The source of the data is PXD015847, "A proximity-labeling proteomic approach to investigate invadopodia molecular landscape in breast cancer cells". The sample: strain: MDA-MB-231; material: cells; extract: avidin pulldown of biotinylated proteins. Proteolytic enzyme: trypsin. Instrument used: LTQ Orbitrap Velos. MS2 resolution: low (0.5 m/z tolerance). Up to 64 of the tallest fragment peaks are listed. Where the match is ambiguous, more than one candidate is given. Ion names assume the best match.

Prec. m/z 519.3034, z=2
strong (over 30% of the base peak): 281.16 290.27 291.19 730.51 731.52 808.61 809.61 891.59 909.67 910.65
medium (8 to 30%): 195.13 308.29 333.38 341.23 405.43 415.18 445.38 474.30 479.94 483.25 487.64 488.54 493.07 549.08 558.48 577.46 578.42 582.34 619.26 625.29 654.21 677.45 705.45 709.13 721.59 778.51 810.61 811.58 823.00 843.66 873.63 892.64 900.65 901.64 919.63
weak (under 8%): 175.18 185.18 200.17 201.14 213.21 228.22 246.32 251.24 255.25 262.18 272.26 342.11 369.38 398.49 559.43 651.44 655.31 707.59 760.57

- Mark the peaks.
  {"213.21": "b2-NH3+", "445.38": "y4+", "558.48": "y5+", "707.59": "b6+", "721.59": "y6+", "760.57": "b7-H2O+", "778.51": "b7+", "808.61": "y7+", "809.61": "y7+ 13C", "873.63": "b8-H2O+", "891.59": "b8+", "892.64": "b8+ 13C", "909.67": "y8+", "910.65": "y8+ 13C"}

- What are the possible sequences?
  KTSYLNALK
Est. probability: 0.99

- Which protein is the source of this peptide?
  FERM domain-containing protein 4A (FRMD4A, Q9P2Q2), residues 497 to 505.